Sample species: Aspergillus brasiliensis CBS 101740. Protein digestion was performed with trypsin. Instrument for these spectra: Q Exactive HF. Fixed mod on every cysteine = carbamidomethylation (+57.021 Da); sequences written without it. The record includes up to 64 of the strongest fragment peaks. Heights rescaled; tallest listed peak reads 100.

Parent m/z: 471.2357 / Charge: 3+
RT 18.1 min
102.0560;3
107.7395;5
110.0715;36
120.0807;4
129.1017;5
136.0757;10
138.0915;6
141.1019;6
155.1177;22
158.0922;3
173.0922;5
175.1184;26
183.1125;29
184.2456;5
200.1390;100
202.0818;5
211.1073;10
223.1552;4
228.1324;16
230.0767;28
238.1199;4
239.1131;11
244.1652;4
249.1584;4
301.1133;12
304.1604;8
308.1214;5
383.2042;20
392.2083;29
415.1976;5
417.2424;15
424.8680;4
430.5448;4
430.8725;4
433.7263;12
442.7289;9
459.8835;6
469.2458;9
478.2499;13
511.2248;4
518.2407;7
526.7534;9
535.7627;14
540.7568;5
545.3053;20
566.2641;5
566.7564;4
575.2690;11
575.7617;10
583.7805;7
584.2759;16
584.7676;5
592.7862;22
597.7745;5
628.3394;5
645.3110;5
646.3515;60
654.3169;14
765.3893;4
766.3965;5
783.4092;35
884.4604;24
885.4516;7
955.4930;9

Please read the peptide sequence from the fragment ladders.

Precursor m/z 471.2357, charge 3+, neutral mass 1410.685 Da.

Start at 19.018 (water plus a proton) and follow the y series from the C-terminus:
y1 175.1184: +156.1006 = R
y2 304.1604: +129.0420 = E
y3 417.2424: +113.0820 = L/I
y4 545.3053: +128.0629 = Q
y5 646.3515: +101.0462 = T
y6 783.4092: +137.0577 = H
y7 884.4604: +101.0512 = T
y8 955.4930: +71.0326 = A
How far from the last y ion to MH+? 456.20 = residues not identified by this step

Result: [456.20]ATHTQLER, incomplete where a mass is shown. L is written for L/I.

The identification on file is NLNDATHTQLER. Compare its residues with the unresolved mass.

NLND accounts for the 456.20 gap (calc. 456.197).
Calculated mass 1410.685 Da; observed 1410.685 Da.

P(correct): 99%
Peak labels:
y1	175.1184
y2	304.1604
y3	417.2424
y4	545.3053
y5	646.3515
y6	783.4092
y6^2+	392.2083
y7	884.4604
y7^2+	442.7289
y8	955.4930
y8^2+	478.2499
y9^2+	535.7627
y10^2+	592.7862
b2	228.1324
y1-NH3	158.0922
y5-H2O	628.3394
y6-H2O	765.3893
y6-H2O^2+	383.2042
y7-H2O^2+	433.7263
y8-H2O^2+	469.2458
y9-H2O^2+	526.7534
y10-H2O^2+	583.7805
y10-NH3^2+	584.2759
b2-NH3	211.1073
a2	200.1390
internal AT	173.0922
internal ND-CO	202.0818
internal ND	230.0767
internal TH	239.1131
internal NDA	301.1133
immonium E	102.0560
immonium H	110.0715